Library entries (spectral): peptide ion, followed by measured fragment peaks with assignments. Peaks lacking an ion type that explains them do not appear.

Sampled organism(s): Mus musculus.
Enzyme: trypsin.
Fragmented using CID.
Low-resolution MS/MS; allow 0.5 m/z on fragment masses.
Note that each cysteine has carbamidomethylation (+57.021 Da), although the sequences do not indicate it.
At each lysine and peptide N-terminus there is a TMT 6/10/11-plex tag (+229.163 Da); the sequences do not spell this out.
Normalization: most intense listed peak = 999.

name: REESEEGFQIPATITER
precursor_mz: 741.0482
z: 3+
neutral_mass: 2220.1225
peak_list:
  - mz: 394.3
    intensity: 65
    label: "y7²⁺"
  - mz: 430.9
    intensity: 26
    label: "b5²⁺"
  - mz: 495.5
    intensity: 136
    label: "b6²⁺"
  - mz: 597.2
    intensity: 64
    label: "b8²⁺"
  - mz: 619.3
    intensity: 43
    label: "y5"
  - mz: 661.2
    intensity: 460
    label: "b9²⁺"
  - mz: 690.5
    intensity: 27
    label: "y6"
  - mz: 718.1
    intensity: 999
    label: "b10²⁺"
  - mz: 787.3
    intensity: 669
    label: "y7"
  - mz: 788.3
    intensity: 268
    label: "y7 13C"
  - mz: 900.3
    intensity: 101
    label: "y8"
  - mz: 901.3
    intensity: 42
    label: "y8 13C"
  - mz: 1029.4
    intensity: 29
    label: "b7-NH3"
  - mz: 1193.5
    intensity: 20
    label: "b8"
  - mz: 1194.6
    intensity: 16
    label: "b8 13C"
  - mz: 1232.6
    intensity: 28
    label: "y11"
  - mz: 1233.5
    intensity: 15
    label: "y11 13C"
  - mz: 1321.5
    intensity: 24
    label: "b9"
  - mz: 1322.4
    intensity: 19
    label: "b9 13C"
  - mz: 1434.5
    intensity: 37
    label: "b10"
  - mz: 1435.5
    intensity: 36
    label: "b10 13C"
How sure: 99%